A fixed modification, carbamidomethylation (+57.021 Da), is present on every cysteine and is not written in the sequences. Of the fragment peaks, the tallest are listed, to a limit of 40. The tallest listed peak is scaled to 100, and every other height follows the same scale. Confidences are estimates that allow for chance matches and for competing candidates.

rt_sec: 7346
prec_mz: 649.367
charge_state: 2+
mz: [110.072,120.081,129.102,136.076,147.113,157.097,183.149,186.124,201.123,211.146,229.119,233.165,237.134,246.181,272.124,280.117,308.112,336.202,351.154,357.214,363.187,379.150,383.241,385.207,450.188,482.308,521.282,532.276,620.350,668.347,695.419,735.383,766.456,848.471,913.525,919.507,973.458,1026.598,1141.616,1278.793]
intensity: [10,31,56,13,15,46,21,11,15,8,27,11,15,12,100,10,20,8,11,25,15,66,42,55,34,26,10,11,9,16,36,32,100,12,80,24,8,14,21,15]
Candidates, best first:
  [Carbamyl]-LDLFANVVHVK	0.90
Modified residues: carbamylation on the N-terminus; Elemental formula: C60H96N16O16; Calculated mass: 1296.7190 Da; Explained intensity: 65%; Cleavages seen: 9 of 10; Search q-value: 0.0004; From protein: Isocitrate dehydrogenase [NAD] subunit beta, mitochondrial (Idh3B, Q68FX0); Protein positions: 136-146; Species: Rattus norvegicus
Peak identities: 147.11 [y1+], 246.18 [y2+], 383.24 [y3+], 482.31 [y4+], 695.42 [y6+], 766.46 [y7+], 913.53 [y8+], 157.10 [b1+], 272.12 [b2+], 385.21 [b3+], 532.28 [b4+], 129.10 [a1+], 357.21 [a3+], 201.12 [int DL-CO], 229.12 [int DL], 237.13 [int VH], 336.20 [int VVH], 110.07 [imm(H)], 120.08 [imm(F)]

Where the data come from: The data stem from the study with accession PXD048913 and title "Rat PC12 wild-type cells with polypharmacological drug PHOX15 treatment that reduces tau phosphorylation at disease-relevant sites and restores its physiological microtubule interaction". organism=Rattus norvegicus. Enzyme: trypsin. The instrument used was Q Exactive.